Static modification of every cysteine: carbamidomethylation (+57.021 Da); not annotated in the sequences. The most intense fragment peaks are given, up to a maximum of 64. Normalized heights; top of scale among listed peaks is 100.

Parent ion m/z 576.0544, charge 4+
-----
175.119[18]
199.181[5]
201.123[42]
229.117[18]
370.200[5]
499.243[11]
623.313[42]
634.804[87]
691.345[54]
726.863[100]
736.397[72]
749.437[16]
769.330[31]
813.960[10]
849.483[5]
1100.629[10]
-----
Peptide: VIHSADLIALDGVEEGGFFRR
Confidence in the match: 90%
Calculated mass: 2300.1913 Da
Mass error: -1.2 ppm
Explained intensity: 86%
Source protein: serine-type D-Ala-D-Ala carboxypeptidase (dacA, Q88DM2)
Protein's organism: Pseudomonas putida
Residues whose order the peaks leave open: V1-D6, D11-V13, G16-R20
Peak labels: 726.86 [y13²⁺]; 634.80 [y11²⁺]; 736.40 [b7]; 691.35 [y12²⁺]; 201.12 [internal DL-CO]; 623.31 [b6]; 175.12 [y1]; 229.12 [internal DL]; 499.24 [y8²⁺]; 370.20 [y6²⁺]; 849.48 [b8]

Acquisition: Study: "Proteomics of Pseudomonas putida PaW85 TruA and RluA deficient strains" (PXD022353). Material from Pseudomonas putida KT2440 was analysed. The sample: strain: PaW85 (KT2440 isogenic); material: whole cells; genotype: rluA deletion; medium: M9 glucose + casamino acids; time: mid-log phase. Peptides were produced with trypsin as the protease. The mass spectrometer was LTQ Orbitrap XL.